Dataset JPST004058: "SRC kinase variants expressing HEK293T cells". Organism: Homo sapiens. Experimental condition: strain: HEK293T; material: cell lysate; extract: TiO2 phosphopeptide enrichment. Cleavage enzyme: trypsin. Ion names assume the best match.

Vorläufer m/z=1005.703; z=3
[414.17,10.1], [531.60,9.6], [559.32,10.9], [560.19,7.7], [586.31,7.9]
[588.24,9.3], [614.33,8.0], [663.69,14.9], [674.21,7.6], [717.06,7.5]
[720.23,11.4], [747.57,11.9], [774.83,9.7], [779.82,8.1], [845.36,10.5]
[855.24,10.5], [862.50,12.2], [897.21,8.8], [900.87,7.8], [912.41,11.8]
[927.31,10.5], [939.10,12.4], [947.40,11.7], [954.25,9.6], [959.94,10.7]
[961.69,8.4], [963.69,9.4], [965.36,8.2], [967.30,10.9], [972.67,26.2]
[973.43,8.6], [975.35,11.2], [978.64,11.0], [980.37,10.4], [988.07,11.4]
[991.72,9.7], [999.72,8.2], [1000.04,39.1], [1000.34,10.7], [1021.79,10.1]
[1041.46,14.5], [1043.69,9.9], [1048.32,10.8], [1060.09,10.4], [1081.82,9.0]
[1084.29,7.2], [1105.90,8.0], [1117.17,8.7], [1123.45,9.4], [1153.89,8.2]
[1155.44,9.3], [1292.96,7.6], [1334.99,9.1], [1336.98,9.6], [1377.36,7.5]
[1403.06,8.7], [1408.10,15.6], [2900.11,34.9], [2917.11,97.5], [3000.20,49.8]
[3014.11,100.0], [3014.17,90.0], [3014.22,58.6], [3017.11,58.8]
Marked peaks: y_10++ = 663.69; y_11++ +L = 720.23; b_9+ = 912.41; b_10+ +E = 1041.46; b_15++ = 845.36; y_21-H2O++ = 1292.96; y_22-NH3++ = 1336.98; b_14-H2O++ = 779.82; prec-H2O+++ = 999.72; prec-NH3+++ = 1000.04
Assignment: HSTSPSLDSEYNEELNEDDS[Phospho]QS[Phospho]DEK [55%]